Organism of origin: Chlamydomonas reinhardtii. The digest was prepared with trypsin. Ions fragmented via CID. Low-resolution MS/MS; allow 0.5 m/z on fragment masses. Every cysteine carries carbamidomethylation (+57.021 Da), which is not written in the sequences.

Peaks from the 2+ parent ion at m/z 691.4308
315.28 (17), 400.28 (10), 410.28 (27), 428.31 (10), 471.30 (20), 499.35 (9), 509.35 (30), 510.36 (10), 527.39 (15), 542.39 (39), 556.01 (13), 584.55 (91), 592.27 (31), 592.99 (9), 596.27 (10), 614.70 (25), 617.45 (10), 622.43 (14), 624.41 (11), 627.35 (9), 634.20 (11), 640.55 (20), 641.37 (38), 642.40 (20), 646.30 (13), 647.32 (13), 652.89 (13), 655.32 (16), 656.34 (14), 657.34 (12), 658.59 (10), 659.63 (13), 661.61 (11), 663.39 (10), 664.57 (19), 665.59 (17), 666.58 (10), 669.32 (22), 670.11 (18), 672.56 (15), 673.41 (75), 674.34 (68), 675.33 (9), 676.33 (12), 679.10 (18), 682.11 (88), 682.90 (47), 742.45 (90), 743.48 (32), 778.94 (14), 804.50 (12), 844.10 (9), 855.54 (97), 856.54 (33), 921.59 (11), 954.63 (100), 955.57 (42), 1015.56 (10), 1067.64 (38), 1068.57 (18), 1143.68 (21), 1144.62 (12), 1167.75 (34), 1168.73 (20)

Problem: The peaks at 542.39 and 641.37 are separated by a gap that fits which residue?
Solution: Subtraction gives 98.98, which matches the residue mass of valine (V) (99.07).

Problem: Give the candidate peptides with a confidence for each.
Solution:
- TIGGVVITVARPAK (0.99)

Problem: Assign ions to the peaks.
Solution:
mz,ion
315.28,y3
400.28,a5
410.28,b5-18
428.31,b5 or y8^2
471.30,y4
499.35,a6
509.35,b6-18
510.36,b6-18 iso1
527.39,b6 or y10^2
542.39,y5
556.01,y11^2
584.55,y12^2
622.43,b7-18
624.41,y6-17
640.55,b7
641.37,y6
642.40,y6 iso1
682.11,prec-18^2
742.45,y7
743.48,y7 iso1
855.54,y8
856.54,y8 iso1
954.63,y9
955.57,y9 iso1
1067.64,b11
1068.57,b11 iso1
1167.75,y12
1168.73,y12 iso1

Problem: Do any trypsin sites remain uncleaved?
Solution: It has none.

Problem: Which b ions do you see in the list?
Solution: b7 and b11.